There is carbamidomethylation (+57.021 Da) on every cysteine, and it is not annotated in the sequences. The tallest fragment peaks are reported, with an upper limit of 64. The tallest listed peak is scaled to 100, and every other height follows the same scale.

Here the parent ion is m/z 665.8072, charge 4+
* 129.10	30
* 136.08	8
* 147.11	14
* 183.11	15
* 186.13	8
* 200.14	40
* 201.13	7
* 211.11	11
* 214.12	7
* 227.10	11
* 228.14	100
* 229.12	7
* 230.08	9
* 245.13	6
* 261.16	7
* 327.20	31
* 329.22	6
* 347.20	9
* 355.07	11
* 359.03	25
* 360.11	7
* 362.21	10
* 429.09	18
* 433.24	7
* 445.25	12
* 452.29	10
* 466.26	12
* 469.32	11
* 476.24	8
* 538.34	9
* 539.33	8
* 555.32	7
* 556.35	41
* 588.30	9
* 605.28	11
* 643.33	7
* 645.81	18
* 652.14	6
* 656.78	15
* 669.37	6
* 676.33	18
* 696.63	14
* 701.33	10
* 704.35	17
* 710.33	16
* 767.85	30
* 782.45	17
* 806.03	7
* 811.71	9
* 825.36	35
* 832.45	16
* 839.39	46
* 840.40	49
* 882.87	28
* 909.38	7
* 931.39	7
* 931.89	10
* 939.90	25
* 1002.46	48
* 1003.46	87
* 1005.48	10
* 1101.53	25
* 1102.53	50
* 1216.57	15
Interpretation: VQKLSPENDDDEDEDVKVEEAEK (confident)
PTMs: none; Monoisotopic mass: 2659.1984 Da; Precursor mass error: +0.5 ppm; Bonds covered: 18 of 22; Species: Homo sapiens
Fragment matches:
* 129.10	30 = y1-H2O
* 136.08	8 = ?
* 147.11	14 = y1
* 183.11	15 = int LS-H2O
* 186.13	8 = ?
* 200.14	40 = a2
* 201.13	7 = int LS
* 211.11	11 = b2-NH3
* 214.12	7 = ?
* 227.10	11 = int PE
* 228.14	100 = b2
* 229.12	7 = int VE
* 230.08	9 = int ND
* 245.13	6 = ?
* 261.16	7 = ?
* 327.20	31 = b6(2+)
* 329.22	6 = int KLS
* 347.20	9 = y3
* 355.07	11 = ?
* 359.03	25 = ?
* 360.11	7 = int DDE
* 362.21	10 = ?
* 429.09	18 = ?
* 433.24	7 = ?
* 445.25	12 = ?
* 452.29	10 = b4-NH3
* 466.26	12 = y8(2+)
* 469.32	11 = b4
* 476.24	8 = y4
* 538.34	9 = b5-H2O
* 539.33	8 = b5-NH3
* 555.32	7 = ?
* 556.35	41 = b5
* 588.30	9 = y10(2+)
* 605.28	11 = y5
* 643.33	7 = ?
* 645.81	18 = y11(2+)
* 652.14	6 = ?
* 656.78	15 = ?
* 669.37	6 = ?
* 676.33	18 = ?
* 696.63	14 = ?
* 701.33	10 = y12-H2O(2+)
* 704.35	17 = y6
* 710.33	16 = y12(2+)
* 767.85	30 = y13(2+)
* 782.45	17 = b7
* 806.03	7 = ?
* 811.71	9 = y21(3+)
* 825.36	35 = y14(2+)
* 832.45	16 = y7
* 839.39	46 = ?
* 840.40	49 = ?
* 882.87	28 = y15(2+)
* 909.38	7 = ?
* 931.39	7 = y16-NH3(2+)
* 931.89	10 = y16-NH3(2+)+i
* 939.90	25 = y16(2+)
* 1002.46	48 = ?
* 1003.46	87 = ?
* 1005.48	10 = ?
* 1101.53	25 = ?
* 1102.53	50 = ?
* 1216.57	15 = ?

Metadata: In terms of species, the sample is from Homo sapiens. Ions fragmented via HCD.